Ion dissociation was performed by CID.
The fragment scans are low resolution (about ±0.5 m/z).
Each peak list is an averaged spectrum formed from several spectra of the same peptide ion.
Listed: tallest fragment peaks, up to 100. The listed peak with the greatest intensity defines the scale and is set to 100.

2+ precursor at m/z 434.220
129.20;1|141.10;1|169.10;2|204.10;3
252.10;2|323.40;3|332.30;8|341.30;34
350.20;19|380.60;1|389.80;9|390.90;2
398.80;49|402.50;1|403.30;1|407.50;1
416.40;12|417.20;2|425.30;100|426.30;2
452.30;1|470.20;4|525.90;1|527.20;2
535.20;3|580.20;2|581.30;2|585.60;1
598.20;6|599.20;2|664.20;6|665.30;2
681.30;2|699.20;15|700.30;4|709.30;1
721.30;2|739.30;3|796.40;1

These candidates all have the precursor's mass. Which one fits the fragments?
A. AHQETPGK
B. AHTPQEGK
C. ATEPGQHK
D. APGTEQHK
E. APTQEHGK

Which one? E, APTQEHGK. b and y ions that find a matching peak: 7 for A, 8 for B, 3 for C, 6 for D and 13 for E.

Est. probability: 0.99
Explained peaks:
- 425.30: prec-H2O²⁺
- 398.80: y7²⁺
- 341.30: y3
- 350.20: y6²⁺
- 699.20: y6
- 389.80: y7-H2O²⁺
- 598.20: y5
- 664.20: b6
- 700.30: y6 iso1
- 470.20: y4
- 204.10: y2
- 721.30: b7
- 527.20: b5
- 169.10: b2
- 252.10: b3-H2O
- 581.30: y5-NH3
- 599.20: y5 iso1
- 665.30: b6 iso1